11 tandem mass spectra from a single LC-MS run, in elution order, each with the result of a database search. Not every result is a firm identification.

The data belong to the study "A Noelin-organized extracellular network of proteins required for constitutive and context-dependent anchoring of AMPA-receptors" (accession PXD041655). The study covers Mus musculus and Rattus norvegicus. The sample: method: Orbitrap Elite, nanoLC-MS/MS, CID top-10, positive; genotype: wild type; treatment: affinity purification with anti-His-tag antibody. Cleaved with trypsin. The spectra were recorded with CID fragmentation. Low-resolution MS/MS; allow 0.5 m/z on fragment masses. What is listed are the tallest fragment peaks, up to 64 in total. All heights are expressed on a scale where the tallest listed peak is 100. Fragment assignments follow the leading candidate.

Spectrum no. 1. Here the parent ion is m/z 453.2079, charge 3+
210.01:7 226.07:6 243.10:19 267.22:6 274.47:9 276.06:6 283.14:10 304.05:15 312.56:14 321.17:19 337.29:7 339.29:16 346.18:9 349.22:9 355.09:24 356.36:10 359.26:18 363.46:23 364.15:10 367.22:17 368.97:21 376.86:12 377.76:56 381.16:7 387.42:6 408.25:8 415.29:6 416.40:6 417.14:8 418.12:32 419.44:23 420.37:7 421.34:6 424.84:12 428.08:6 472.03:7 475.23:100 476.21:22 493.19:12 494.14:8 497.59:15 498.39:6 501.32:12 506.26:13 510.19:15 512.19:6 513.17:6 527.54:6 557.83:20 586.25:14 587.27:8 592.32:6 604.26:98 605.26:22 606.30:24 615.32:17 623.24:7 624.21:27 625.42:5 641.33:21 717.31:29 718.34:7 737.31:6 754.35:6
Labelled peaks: {"b2-18": 226.07, "y2": 304.05, "b5^2": 321.17, "y6^2": 359.26, "b3-17": 364.15, "b6^2": 377.76, "b3": 381.16, "y3": 418.12, "y7^2": 424.84, "y4": 475.23, "y4 isotope": 476.21, "b4-17": 493.19, "b4": 510.19, "y9^2": 557.83, "b10^2": 592.32, "y5": 604.26, "y5 isotope": 605.26, "y10^2": 615.32, "b5-18": 623.24, "b5": 641.33, "y6": 717.31, "y6 isotope": 718.34, "b6-17": 737.31, "b6": 754.35}
Candidate peptides:
* KN[Deamidated]HEMLEGNER - fairly confident
Calculated monoisotopic mass: 1356.6092 Da
Residues whose order the peaks leave open: none

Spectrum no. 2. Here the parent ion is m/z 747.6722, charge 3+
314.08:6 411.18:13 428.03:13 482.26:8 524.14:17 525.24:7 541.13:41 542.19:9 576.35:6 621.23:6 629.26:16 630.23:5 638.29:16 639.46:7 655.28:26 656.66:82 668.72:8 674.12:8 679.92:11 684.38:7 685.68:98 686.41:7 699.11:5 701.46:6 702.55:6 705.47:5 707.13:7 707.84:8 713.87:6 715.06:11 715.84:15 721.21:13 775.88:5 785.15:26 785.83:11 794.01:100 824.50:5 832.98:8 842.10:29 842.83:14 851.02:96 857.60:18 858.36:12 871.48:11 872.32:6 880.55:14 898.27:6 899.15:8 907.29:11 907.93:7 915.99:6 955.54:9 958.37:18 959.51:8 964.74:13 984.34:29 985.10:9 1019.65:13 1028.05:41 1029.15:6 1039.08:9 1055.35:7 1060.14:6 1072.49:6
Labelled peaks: {"b3": 314.08, "y3": 411.18, "b4": 428.03, "y4": 482.26, "b5-17": 524.14, "b5-17 isotope": 525.24, "b5": 541.13, "b5 isotope": 542.19, "b11-18^2": 576.35, "y5": 629.26, "y5 isotope": 630.23, "b6-17": 638.29, "b6-17 isotope": 639.46, "b6": 655.28, "b13^2": 685.68, "y14^2": 794.01, "y15^2": 851.02, "y7 or b16-18^2": 871.48, "b16^2": 880.55, "b17^2": 915.99, "y17-18^2": 955.54, "y8": 958.37, "y8 isotope": 959.51, "y17^2": 964.74, "y18^2": 1028.05, "b19-18^2": 1039.08, "y9": 1072.49}
Candidate peptides:
* NAQNINPSSS[Formyl]QNSQNFATYK - doubtful
* NAQNINPSS[Formyl]SQNSQNFATYK - doubtful
* NAQNINPS[Formyl]SSQNSQNFATYK - doubtful
Localization is not certain.
From protein: Glutamate receptor 2 (Gria2, P23819)

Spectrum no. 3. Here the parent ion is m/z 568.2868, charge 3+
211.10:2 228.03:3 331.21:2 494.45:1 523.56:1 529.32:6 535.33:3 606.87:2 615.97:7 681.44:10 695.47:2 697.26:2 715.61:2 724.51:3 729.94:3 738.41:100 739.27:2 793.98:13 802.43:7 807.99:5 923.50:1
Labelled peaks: {"b2-17": 211.10, "b2": 228.03, "y2": 331.21, "y13^3": 535.33, "y10-18^2": 606.87, "y10^2": 615.97, "y11^2": 681.44, "y12^2": 738.41, "y13^2": 802.43}
Candidate peptides:
* VQNMS[Formyl]QSIEVLDRR - doubtful
* VQNMSQS[Formyl]IEVLDRR - doubtful
Localization is not certain.

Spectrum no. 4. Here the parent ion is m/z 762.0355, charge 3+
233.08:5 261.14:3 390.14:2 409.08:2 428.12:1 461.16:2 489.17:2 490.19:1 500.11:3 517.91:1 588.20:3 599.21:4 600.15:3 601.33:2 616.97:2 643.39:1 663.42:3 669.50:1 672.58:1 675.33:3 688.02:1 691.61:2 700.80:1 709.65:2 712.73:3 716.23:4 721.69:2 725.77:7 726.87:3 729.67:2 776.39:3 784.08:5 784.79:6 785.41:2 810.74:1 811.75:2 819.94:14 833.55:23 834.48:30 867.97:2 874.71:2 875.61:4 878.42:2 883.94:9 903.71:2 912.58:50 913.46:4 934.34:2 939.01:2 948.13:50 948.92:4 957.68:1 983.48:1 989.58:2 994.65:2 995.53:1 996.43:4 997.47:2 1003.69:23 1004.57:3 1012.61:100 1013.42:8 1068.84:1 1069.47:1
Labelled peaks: {"a2": 233.08, "b2": 261.14, "b3": 390.14, "b5-18": 500.11, "y6": 675.33, "y7": 776.39, "y14^2": 819.94, "y8": 833.55, "y15^2": 883.94, "y16^2": 912.58, "y17-18^2": 939.01, "y17^2": 948.13, "y9": 996.43, "y9 isotope": 997.47, "y18-18^2": 1003.69, "y18^2": 1012.61}
Candidate peptides:
* FIEAGQYNS[Formyl]HLYGTSVQSVR - leaning

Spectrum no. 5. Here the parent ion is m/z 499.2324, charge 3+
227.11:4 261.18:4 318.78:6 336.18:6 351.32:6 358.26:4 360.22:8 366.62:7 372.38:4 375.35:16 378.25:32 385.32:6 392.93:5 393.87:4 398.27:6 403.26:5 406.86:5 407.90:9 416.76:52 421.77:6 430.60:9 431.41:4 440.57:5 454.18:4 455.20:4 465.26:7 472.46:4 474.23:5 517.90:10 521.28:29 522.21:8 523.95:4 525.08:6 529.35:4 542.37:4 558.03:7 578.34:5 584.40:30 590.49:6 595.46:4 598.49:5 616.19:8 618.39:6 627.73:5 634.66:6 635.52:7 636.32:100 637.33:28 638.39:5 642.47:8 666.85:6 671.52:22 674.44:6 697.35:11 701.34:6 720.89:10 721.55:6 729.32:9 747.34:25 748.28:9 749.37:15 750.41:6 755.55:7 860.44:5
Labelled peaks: {"y2-17": 227.11, "y3": 358.26, "y6^2": 375.35, "b7^2": 430.60, "y4": 521.28, "y4 isotope": 522.21, "b5": 616.19, "y5": 636.32, "y5 isotope": 637.33, "b6-18": 729.32, "b6": 747.34, "b6 isotope": 748.28, "y6": 749.37, "y6 isotope": 750.41, "b7": 860.44}
Candidate peptides:
* YS[Formyl]HISMLDYNPK - leaning
* YSHIS[Formyl]MLDYNPK - doubtful
* [Formyl]-YSHISMLDYNPK - doubtful
Localization is not certain.

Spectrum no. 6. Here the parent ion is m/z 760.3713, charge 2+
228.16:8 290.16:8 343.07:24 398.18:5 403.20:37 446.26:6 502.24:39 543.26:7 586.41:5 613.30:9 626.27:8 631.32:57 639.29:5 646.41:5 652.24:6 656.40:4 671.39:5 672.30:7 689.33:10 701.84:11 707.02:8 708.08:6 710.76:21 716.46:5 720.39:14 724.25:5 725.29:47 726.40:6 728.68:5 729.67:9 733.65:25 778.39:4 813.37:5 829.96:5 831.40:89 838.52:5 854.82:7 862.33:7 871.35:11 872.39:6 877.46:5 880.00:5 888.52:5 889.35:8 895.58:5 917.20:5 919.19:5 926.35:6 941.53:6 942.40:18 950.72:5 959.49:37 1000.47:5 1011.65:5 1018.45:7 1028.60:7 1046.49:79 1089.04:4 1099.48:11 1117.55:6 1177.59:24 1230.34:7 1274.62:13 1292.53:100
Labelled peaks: {"b2": 228.16, "y2": 290.16, "b3": 343.07, "y3": 403.20, "a4": 446.26, "y4": 502.24, "b5-18": 543.26, "y5-18": 613.30, "y5": 631.32, "b6-18": 671.39, "b6-17": 672.30, "b6": 689.33, "y12-18^2": 701.84, "y12^2": 710.76, "y7-18": 813.37, "y7": 831.40, "b8-18": 871.35, "b8": 889.35, "y8-18": 941.53, "y8-17": 942.40, "y8": 959.49, "b9-18": 1000.47, "b9": 1018.45, "y9-18": 1028.60, "y9": 1046.49, "b10-18": 1099.48, "b10": 1117.55, "y10": 1177.59, "y11-18": 1274.62, "y11": 1292.53}
Candidate peptides:
* VQN[Deamidated]MSQSIEVLDR - confident
Calculated monoisotopic mass: 1518.7348 Da
Residues whose order the peaks leave open: S7-I8, D12-R13

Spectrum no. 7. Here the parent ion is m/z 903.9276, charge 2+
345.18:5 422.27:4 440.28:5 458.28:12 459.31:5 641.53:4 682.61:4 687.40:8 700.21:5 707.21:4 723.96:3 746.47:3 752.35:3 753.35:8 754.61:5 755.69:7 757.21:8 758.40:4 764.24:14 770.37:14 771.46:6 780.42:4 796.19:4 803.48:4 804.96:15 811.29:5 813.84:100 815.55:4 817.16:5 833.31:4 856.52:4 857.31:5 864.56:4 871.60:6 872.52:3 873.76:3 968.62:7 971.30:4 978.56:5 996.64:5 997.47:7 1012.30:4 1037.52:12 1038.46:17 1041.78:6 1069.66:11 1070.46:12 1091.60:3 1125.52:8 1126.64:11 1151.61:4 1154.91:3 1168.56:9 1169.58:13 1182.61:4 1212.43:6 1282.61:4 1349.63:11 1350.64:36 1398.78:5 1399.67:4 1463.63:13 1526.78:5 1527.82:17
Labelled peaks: {"b4": 345.18, "b5-18": 440.28, "b5": 458.28, "b5 isotope": 459.31, "b8-18": 752.35, "b8-17": 753.35, "b8": 770.37, "b8 isotope": 771.46, "y6": 811.29, "b10-18": 978.56, "b10": 996.64, "y8": 1037.52, "b11": 1125.52, "y9": 1151.61, "b12": 1212.43, "y11": 1349.63, "b13": 1398.78, "b13 isotope": 1399.67, "b14": 1526.78}
Candidate peptides:
* STGVLPTNPEESWQVY - confident
Calculated monoisotopic mass: 1805.8472 Da
Residues whose order the peaks leave open: S1-V4, P6-T7, P9-E10, V15-Y16

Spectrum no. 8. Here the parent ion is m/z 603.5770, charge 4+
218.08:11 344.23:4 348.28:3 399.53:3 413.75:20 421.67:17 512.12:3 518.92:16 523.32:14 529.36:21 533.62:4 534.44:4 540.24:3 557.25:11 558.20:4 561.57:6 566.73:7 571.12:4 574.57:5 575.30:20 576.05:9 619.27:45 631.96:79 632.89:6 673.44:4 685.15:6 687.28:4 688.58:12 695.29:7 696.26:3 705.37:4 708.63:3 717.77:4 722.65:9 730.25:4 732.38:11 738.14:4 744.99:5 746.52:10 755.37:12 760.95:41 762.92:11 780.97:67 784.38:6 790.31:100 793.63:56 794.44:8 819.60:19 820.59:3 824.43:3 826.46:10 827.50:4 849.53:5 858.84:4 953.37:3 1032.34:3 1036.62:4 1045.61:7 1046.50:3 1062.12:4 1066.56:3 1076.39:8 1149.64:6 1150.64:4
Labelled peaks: {"y2": 218.08, "b7^2": 413.75, "y11^3": 421.67, "b9^2": 518.92, "y14^3 or a5": 529.36, "b5-17": 540.24, "b5": 557.25, "b5 isotope": 558.20, "b10^2": 575.30, "y16^3": 619.27, "y11^2": 631.96, "b12^2": 673.44, "y12^2": 688.58, "y6": 695.29, "y6 isotope": 696.26, "b19^3 or y19-18^3": 732.38, "y13^2": 744.99, "y20^3": 780.97, "y14^2": 793.63, "y7": 824.43, "b7": 826.46, "b7 isotope": 827.50, "y8": 953.37, "b9": 1036.62, "y9": 1066.56, "b10": 1149.64, "b10 isotope": 1150.64}
Candidate peptides:
* AKMD[Dehydrated]ELRPLIPVLEEYKADAK - leaning
* AKMDE[Dehydrated]LRPLIPVLEEYKADAK - doubtful
Localization is not certain.

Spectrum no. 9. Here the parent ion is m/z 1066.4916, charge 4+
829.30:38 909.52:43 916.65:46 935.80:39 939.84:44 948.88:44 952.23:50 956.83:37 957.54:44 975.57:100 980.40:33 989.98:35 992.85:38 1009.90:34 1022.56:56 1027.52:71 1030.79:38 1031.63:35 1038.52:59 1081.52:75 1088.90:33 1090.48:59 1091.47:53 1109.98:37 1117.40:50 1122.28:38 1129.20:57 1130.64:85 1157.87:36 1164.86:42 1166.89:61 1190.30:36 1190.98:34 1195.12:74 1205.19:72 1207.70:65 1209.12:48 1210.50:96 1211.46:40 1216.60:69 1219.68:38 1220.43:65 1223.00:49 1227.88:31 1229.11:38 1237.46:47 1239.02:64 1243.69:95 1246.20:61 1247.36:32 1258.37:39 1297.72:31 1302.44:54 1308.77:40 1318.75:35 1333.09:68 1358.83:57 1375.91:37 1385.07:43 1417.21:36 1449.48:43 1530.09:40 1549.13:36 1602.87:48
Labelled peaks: {"y8": 975.57, "y9": 1090.48, "y20^2": 1166.89, "y21^2 or y32^3": 1223.00, "y11": 1318.75}
Candidate peptides:
* SFSDC[Carbamidomethyl]EPDDN[Deamidated]HLSIVTLEEAPFVIVEDIDPLTETC[Carbamidomethyl]VR - tentative
* SFSDC[Carbamidomethyl]EPDDNHLSIVTLEEAPFVIVEDIDPLTETC[Carbamidomethyl]VR with an M+1 precursor - doubtful
A deamidated peptide is hard to tell from a heavier isotope of the unmodified one.

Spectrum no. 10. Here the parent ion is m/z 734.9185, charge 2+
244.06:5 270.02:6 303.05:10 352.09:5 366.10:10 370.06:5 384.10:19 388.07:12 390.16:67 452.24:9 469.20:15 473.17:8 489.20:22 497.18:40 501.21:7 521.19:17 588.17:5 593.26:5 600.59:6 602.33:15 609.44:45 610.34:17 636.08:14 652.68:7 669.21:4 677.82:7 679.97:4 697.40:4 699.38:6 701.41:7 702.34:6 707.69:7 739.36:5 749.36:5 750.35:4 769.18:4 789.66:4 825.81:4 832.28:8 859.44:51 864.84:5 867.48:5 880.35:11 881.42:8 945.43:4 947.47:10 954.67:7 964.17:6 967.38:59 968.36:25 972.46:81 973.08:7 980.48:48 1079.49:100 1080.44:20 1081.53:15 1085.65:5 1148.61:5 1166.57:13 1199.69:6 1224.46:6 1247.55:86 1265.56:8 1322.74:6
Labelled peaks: {"b2": 270.02, "y3": 303.05, "b3-18": 366.10, "b3": 384.10, "y4": 390.16, "a4": 469.20, "y5": 489.20, "b4": 497.18, "b5-17": 593.26, "y6": 602.33, "b6": 739.36, "y8": 859.44, "b7": 867.48, "y9": 972.46, "b8": 980.48, "b9": 1079.49, "b9 isotope": 1080.44, "y10": 1085.65, "b10-18": 1148.61, "b10": 1166.57, "y11": 1199.69, "b11-18": 1247.55, "b11": 1265.56, "b12": 1322.74}
Candidate peptides:
* [Formyl]-LQNILEQIVSVGK - fairly confident
Calculated monoisotopic mass: 1467.8297 Da
Residues whose order the peaks leave open: L1-Q2

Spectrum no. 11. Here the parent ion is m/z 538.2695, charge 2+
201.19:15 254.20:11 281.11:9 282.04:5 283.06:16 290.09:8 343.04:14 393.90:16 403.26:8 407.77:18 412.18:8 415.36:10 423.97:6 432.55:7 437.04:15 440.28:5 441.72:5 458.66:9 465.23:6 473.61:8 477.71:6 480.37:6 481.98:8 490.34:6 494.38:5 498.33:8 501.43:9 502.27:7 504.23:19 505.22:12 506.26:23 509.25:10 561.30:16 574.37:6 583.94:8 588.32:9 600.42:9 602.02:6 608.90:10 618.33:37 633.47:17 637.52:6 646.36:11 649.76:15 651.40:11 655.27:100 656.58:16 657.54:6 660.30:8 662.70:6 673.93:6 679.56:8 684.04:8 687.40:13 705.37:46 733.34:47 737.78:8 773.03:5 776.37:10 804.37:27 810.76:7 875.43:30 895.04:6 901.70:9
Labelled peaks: {"b2": 201.19, "b3-18": 254.20, "y5^2": 281.11, "y2": 290.09, "y3": 403.26, "b5-18": 440.28, "y4": 504.23, "y5": 561.30, "y6": 618.33, "b8-18": 655.27, "y7": 733.34, "y8": 804.37, "y9": 875.43}
Candidate peptides:
* LSAAS[Formyl]GGTLDR - fairly confident
Calculated monoisotopic mass: 1074.5306 Da
Residues whose order the peaks leave open: L1-S2, D10-R11